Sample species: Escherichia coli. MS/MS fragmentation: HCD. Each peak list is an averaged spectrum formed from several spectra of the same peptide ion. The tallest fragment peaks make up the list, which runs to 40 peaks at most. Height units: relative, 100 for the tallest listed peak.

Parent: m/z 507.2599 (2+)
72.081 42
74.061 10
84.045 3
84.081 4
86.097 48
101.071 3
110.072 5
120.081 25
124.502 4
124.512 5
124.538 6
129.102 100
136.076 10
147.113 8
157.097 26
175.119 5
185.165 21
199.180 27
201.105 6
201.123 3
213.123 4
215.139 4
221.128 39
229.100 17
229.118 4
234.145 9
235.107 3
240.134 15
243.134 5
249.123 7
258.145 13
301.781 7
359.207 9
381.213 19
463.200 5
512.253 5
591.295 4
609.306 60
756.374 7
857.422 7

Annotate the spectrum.
72.081  Imm-V
74.061  Imm-T
84.081  Imm-K-NH3
120.081  Imm-F
129.102  a(2)
147.113  y(1)
157.097  b(2)
201.105  int. PM-CO
201.123  int. VT
221.128  int. TF-CO
229.100  int. PM
234.145  y(2)
235.107  int. FS
240.134  b(3)-H2O
249.123  int. TF
258.145  b(3)
381.213  y(3)
463.200  int. PMFS
512.253  y(4)
591.295  y(5)-H2O
609.306  y(5)
756.374  y(6)
857.422  y(7)

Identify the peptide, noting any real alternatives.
{"GVTFPMFSK": "very strong"}

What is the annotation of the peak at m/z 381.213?
m/z 381.213 is labelled y(3), which refers to the last 3 residues (FSK), charge 1+.